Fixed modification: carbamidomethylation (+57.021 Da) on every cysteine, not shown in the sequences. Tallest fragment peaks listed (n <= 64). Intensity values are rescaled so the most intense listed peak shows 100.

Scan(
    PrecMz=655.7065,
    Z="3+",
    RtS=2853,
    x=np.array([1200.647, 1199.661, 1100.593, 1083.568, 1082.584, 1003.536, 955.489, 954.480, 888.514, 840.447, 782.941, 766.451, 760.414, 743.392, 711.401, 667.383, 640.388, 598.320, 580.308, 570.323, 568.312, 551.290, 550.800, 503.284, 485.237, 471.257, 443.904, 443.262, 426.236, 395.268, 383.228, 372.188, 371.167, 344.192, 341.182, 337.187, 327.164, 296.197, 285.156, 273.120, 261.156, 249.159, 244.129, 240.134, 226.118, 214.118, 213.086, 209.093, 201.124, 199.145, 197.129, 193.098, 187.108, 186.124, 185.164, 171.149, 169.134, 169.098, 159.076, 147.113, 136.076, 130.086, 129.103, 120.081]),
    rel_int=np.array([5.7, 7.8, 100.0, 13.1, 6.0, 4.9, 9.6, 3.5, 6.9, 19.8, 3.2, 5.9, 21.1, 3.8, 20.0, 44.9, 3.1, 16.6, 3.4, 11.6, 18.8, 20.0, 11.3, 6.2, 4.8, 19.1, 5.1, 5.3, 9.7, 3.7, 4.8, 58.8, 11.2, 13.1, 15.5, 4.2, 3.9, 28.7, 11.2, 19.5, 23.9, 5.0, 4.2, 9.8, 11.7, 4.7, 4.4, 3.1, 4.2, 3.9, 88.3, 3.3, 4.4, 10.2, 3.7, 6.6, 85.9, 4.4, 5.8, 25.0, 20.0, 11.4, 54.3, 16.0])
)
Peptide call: VPVVSANVVPDKGSILENK, secure, 99%
Chemical formula: C87H149N23O28
Calculated mass: 1964.0942 Da
Explained intensity: 76%
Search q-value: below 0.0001
Protein match: NAD nucleotidase (nadN, A0AAE6ISJ6)
Precursor neutral mass: 1964.098 Da
Residues the ladder does not order: V1-P2, S5-N7, G13-I15, L16-E17
Explained peaks:
- y10, 1100.593
- b2, 197.129
- a2, 169.134
- y3-H2O, 372.188
- y1-H2O, 129.103
- b7, 667.383
- b3, 296.197
- y1, 147.113
- y2, 261.156
- y7, 760.414
- SAN internal, 273.120
- PVVSAN internal, 568.312
- PDKGSI internal, 598.320
- PDK internal, 341.182
- y10-NH3, 1083.568
- y1-NH3, 130.086
- y10²⁺, 550.800
- ANV internal, 285.156
- KG internal, 186.124
- y11, 1199.661
- y8, 888.514
- VV-CO internal, 171.149
- y4, 503.284
- y10-H2O, 1082.584
- b8, 766.451
- SA internal, 159.076
- y9, 1003.536
- PVVS internal, 383.228
- PDKGS internal, 485.237
- NV internal, 214.118
- PD internal, 213.086
- VS internal, 187.108
- VS-H2O internal, 169.098
- y2-NH3, 244.129
- SI internal, 201.124
- VV internal, 199.145
- y7-NH3, 743.392
- b4, 395.268

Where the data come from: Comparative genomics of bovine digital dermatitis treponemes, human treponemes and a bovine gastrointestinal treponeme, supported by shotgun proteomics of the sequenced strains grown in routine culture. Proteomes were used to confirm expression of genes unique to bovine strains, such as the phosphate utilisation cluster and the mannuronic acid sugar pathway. The sample: material: cell pellet. Digestion was done with trypsin. Mass spectrometer: Q Exactive.